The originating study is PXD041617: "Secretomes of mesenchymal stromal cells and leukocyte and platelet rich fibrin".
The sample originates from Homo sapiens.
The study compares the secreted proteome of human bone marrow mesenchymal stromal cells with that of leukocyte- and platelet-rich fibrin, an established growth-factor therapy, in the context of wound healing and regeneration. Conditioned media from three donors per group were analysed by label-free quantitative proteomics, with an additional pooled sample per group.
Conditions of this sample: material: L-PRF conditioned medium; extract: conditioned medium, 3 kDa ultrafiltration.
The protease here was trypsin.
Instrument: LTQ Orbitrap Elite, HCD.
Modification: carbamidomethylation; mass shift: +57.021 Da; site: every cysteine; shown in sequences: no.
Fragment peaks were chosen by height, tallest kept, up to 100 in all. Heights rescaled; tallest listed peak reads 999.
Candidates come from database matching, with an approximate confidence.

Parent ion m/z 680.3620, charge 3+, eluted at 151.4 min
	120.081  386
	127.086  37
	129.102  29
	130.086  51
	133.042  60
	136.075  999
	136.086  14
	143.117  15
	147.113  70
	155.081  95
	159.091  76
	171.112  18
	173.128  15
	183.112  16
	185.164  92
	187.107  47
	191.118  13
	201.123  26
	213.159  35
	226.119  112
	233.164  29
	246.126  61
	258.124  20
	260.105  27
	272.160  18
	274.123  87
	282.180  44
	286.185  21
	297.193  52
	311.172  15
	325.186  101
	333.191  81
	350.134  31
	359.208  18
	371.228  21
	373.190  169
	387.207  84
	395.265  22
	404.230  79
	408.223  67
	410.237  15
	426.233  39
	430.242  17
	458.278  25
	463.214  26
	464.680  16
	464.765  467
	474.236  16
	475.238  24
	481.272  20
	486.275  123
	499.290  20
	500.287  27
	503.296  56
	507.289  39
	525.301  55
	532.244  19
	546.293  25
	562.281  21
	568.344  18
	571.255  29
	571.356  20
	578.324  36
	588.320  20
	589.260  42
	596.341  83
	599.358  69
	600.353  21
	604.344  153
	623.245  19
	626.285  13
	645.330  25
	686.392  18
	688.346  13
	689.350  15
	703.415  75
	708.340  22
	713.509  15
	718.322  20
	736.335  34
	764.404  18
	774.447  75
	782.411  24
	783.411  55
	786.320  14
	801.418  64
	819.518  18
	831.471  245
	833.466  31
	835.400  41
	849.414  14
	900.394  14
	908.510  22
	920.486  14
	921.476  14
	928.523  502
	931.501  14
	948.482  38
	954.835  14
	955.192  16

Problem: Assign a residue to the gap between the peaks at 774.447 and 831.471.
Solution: The residue matching the gap of 57.024 is glycine (G), residue mass 57.021.

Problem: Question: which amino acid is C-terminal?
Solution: Lysine, i.e. K.

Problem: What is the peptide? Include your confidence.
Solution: LVCLISDFYPGAVTVAWK
Est. probability: 0.99
Runners-up: n/a

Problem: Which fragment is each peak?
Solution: 120.081 -> immonium F; 127.086 -> internal PG-CO; 129.102 -> y1-H2O; 130.086 -> y1-NH3; 133.042 -> immonium C(cam); 136.075 -> immonium Y; 143.117 -> internal AV-CO; 147.113 -> y1; 155.081 -> internal PG; 159.091 -> immonium W; 171.112 -> internal AV; 173.128 -> internal IS-CO; 183.112 -> internal IS-H2O; 185.164 -> a2; 201.123 -> internal IS; 213.159 -> b2; 226.119 -> internal PGA; 246.126 -> internal CL-CO; 258.124 -> internal AW; 260.105 -> internal VC; 272.160 -> internal AVT; 274.123 -> internal CL; 325.186 -> internal PGAV; 333.191 -> y2; 350.134 -> internal SDF; 371.228 -> internal AVTV; 373.190 -> b3; 387.207 -> y3-NH3; 404.230 -> y3; 426.233 -> internal PGAVT; 458.278 -> a4; 463.214 -> internal ISDF; 464.765 -> y9(2+); 474.236 -> internal CLIS; 486.275 -> b4; 503.296 -> y4; 525.301 -> internal PGAVTV; 546.293 -> y10(2+); 599.358 -> b5; 604.344 -> y5; 686.392 -> b6; 703.415 -> y6; 774.447 -> y7; 783.411 -> b7-H2O; 801.418 -> b7; 831.471 -> y8; 920.486 -> a8; 928.523 -> y9; 948.482 -> b8

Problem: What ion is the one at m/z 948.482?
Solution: That's b8 at m/z 948.482, in other words the first 8 residues (LVCLISDF), charge 1+.

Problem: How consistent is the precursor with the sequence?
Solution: Error +2.2 ppm vs. calculated m/z 680.3605.

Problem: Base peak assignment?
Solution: The ion immonium Y accounts for m/z 136.075: the immonium ion of tyrosine.